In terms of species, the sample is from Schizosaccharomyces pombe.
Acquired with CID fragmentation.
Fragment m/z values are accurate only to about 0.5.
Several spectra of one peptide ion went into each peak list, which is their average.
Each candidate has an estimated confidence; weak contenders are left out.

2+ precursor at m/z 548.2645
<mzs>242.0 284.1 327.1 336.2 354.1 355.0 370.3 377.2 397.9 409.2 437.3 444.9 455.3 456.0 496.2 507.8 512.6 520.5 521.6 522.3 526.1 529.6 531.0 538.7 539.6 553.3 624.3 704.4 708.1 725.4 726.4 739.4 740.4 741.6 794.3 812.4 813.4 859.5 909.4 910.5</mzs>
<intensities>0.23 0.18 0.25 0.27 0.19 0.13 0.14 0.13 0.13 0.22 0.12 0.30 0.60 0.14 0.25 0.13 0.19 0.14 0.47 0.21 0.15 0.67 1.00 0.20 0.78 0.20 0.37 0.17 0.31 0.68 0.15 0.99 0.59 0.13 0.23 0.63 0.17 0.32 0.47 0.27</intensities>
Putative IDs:
1) WPSTAGSSFR (0.99)
Mods: none
Calculated mass: 1094.5145 Da
Explained intensity: 39%
Cleavages seen: 7 of 9
Protein match: Sexual differentiation process protein isp7 (isp7, P40902)
Residues: 207-216
Residues whose order the peaks leave open: S8-R10
Fragment ions: {"284.1": "b2+", "409.2": "y3+", "455.3": "y9++", "496.2": "y4+", "539.6": "parent-H2O++", "553.3": "y5+", "624.3": "y6+", "725.4": "y7+", "726.4": "y7+ iso1", "812.4": "y8+", "813.4": "y8+ iso1", "909.4": "y9+", "910.5": "y9+ iso1"}